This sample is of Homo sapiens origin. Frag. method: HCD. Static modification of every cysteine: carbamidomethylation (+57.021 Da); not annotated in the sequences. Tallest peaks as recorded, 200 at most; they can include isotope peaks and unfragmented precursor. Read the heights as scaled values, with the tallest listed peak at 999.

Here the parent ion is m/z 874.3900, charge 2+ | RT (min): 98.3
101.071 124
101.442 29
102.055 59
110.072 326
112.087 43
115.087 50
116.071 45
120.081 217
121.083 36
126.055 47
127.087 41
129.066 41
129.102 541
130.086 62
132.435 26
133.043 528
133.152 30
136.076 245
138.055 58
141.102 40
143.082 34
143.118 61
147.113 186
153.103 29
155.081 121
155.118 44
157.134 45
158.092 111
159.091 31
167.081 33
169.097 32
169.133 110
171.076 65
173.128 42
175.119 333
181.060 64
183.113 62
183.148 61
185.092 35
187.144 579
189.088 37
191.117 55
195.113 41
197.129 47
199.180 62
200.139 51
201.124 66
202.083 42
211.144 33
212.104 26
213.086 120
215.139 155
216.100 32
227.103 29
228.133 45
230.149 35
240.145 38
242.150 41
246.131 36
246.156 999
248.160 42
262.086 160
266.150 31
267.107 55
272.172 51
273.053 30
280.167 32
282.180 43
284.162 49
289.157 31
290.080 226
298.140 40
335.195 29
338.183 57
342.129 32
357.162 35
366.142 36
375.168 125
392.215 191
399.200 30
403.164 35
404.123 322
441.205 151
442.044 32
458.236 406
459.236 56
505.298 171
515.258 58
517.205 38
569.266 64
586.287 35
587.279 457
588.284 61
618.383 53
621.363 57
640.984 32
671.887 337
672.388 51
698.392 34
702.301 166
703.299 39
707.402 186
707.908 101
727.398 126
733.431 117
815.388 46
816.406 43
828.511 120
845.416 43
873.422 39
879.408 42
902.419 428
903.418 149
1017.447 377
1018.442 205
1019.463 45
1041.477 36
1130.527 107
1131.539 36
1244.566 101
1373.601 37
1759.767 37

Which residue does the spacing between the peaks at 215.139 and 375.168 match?
For a gap of 160.029, the match is cysteine (C) with carbamidomethylation, with residue mass 160.031.

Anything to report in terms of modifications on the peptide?
No reportable modification.

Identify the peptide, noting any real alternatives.
TLCENLDSLDEPDAR
Chance of being right: 90%

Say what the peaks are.
imm(E) 102.055, imm(R-NH3) 112.087, imm(C(cam)) 133.043, y1-NH3 158.092, y1 175.119, a2 187.144, b2-H2O 197.129, b2 215.139, y2 246.156, int. DEP 342.129, b3-H2O 357.162, b3 375.168, int. LCE 403.164, int. CEN 404.123, y4-NH3 441.205, y4 458.236, y4+i 459.236, int. LCEN 517.205, y5-H2O 569.266, y5 587.279, y5+i 588.284, y6 702.301, y6+i 703.299, y7 815.388, y8 902.419, y8+i 903.418, y9 1017.447, y9+i 1018.442, y10 1130.527, y10+i 1131.539, y11 1244.566, y12 1373.601

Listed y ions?
y1, y2, y4, y5, y6, y7, y8, y9, y10, y11 and y12.

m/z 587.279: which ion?
m/z 587.279: y5, the last 5 residues (EPDAR), charge 1+.

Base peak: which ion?
m/z 246.156 is due to y2, that is, the last 2 residues (AR), charge 1+.

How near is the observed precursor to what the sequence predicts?
The m/z should be 874.3938 in theory, so the error is -4.3 ppm.